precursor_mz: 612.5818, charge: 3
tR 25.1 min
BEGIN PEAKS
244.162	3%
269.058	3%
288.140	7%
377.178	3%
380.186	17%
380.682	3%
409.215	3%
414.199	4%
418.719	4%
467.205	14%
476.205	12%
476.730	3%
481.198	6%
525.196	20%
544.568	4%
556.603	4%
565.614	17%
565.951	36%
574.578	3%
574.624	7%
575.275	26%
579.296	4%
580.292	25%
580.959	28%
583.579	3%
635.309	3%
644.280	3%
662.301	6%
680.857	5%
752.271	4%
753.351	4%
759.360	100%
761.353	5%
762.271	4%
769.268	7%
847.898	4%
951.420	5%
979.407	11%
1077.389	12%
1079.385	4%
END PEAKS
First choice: TS(+79.97)SKESS(+79.97)PIPSPTSDR, long shot or TSSKES(+79.97)S(+79.97)PIPSPTSDR, long shot or TSS(+79.97)KESS(+79.97)PIPSPTSDR, long shot or T(+79.97)SSKESS(+79.97)PIPSPTSDR, long shot
The site of the modification is ambiguous.
Matched peaks (best match): b2 (269.058); y5²⁺ (288.140); y3 (377.178); y7²⁺ (380.186); y5 (575.275); y6 (662.301); y7 (759.360); b7-H3PO4 (769.268); b9-H3PO4 (979.407); b9 (1077.389)

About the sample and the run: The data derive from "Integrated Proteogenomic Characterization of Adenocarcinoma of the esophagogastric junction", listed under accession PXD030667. The sample was obtained from Homo sapiens. The sample was digested using trypsin. The measurements were made on autoflex.